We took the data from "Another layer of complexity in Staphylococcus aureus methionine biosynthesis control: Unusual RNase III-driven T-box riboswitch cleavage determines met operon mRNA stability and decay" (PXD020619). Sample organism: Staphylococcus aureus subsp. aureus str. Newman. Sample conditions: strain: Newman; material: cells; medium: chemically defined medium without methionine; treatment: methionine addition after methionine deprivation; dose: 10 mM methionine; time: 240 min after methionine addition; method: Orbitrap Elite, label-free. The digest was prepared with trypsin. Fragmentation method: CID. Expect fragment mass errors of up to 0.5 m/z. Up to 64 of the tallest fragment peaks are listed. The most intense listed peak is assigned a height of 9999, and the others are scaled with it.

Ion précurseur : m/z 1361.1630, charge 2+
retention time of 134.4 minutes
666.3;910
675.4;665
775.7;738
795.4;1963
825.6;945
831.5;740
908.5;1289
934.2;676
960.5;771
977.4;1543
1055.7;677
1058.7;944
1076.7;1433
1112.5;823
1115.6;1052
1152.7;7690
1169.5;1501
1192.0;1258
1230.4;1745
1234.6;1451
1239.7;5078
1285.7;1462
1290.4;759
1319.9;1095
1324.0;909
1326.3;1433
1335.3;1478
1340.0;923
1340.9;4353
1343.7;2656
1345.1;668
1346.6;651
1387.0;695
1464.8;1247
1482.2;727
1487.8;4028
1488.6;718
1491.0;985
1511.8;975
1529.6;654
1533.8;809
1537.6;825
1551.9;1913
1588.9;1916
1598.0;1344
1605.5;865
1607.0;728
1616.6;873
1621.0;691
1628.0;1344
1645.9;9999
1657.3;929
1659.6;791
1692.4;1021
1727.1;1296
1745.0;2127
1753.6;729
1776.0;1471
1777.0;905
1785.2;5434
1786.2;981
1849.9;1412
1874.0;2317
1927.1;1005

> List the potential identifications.
TALVENGYEVGTFTSPFIETFNER (near certain, 99%)

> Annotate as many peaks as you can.
666.3 is y5; 795.4 is y6; 831.5 is b8-NH3; 908.5 is y7; 960.5 is b9-NH3; 977.4 is b9; 1055.7 is y8; 1058.7 is b10-H2O; 1076.7 is b10; 1115.6 is b11-H2O; 1152.7 is y9; 1234.6 is b12; 1239.7 is y10; 1340.9 is y11; 1464.8 is b14-H2O; 1487.8 is y12; 1488.6 is y12 13C; 1551.9 is b15-H2O; 1588.9 is y13; 1645.9 is y14; 1745.0 is y15; 1874.0 is y16; 1927.1 is b18

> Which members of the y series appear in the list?
y5, y6, y7, y8, y9, y10, y11, y12, y13, y14, y15 and y16.

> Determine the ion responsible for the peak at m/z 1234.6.
The m/z 1234.6 peak is b12, meaning the first 12 residues (TALVENGYEVGT), charge 1+.